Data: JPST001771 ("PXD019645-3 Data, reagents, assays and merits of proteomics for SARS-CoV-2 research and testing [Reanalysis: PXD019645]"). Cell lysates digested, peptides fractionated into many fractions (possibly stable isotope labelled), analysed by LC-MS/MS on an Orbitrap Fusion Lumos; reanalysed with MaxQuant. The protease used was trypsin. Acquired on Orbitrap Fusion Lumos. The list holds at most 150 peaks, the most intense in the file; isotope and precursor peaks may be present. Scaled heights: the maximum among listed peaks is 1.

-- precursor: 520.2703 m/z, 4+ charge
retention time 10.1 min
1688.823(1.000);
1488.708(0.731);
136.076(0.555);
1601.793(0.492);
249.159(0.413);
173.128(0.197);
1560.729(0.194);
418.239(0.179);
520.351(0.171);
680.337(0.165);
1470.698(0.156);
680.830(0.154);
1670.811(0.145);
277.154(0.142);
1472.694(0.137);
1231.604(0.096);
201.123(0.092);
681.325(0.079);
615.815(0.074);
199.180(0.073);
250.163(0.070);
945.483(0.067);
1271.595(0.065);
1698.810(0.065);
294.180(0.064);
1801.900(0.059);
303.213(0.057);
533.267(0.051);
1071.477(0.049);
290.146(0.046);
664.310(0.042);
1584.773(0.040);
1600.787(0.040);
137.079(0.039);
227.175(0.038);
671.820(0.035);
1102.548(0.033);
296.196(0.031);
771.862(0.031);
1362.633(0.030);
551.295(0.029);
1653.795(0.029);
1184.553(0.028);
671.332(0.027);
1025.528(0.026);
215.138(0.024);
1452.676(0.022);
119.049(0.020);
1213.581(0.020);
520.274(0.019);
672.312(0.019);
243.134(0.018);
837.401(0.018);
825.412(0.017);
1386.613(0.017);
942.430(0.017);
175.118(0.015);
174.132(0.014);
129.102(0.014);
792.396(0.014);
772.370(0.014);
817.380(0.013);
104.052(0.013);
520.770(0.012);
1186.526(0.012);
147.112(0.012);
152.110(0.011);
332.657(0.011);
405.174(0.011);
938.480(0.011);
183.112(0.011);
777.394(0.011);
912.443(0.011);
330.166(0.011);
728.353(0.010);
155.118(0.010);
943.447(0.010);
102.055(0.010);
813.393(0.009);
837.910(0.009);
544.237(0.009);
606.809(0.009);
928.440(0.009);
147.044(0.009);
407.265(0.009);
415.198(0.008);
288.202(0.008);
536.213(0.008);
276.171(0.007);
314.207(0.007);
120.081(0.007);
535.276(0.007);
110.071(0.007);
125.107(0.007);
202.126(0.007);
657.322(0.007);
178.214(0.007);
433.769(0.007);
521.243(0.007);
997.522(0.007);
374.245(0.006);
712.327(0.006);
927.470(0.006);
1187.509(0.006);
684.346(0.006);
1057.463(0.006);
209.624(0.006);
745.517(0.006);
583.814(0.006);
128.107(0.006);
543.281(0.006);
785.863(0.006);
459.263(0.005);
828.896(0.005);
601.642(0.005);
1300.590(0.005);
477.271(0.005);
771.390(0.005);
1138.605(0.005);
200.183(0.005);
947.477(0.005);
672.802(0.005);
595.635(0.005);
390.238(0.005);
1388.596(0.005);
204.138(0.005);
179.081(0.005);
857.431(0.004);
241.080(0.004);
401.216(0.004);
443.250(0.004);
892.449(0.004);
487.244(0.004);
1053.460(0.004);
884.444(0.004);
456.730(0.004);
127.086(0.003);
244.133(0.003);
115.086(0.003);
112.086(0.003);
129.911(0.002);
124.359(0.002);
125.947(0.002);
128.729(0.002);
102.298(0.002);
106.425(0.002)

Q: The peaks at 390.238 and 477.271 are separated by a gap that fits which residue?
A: Gap 87.033: serine (S), residue mass 87.032.

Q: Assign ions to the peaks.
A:
immonium E 102.055
immonium M 104.052
immonium R-17 112.086
y1-18 129.102
immonium Y 136.076
immonium Y+i 137.079
y1 147.112
y2^2 152.110
int LS-28 173.128
int LS-28+i 174.132
int LS-18 183.112
int LL-28 199.180
int LL-28+i 200.183
int LS 201.123
int LS+i 202.126
y3^2 209.624
int LE-28 215.138
int LL 227.175
int LE 243.134
a2 249.159
a2+i 250.163
b2 277.154
int LLS-18 296.196
y2 303.213
int LLS 314.207
int SLE 330.166
y5^2 332.657
b3 390.238
y3-17 401.216
y3 418.239
int LSLE 443.250
b4-18 459.263
b4 477.271
y4 533.267
int EEER 544.237
y9^2 551.295
b10^2 615.815
y5 664.310
y11-18^2 671.332
y11-17^2 671.820
y11^2 680.337
y6 777.394
y13-18^2 792.396
y15-18^2 892.449
y8-18 927.470
y8 945.483
y12-18 1470.698
y12 1488.708
y13-17 1584.773
y13 1601.793
y14-18 1670.811
y14 1688.823
y15 1801.900

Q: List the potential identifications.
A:
  YLLSLEEERPALMDDRK - near certain, 99%

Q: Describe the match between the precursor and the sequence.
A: The computed m/z is 520.2701; the error is therefore +0.3 ppm.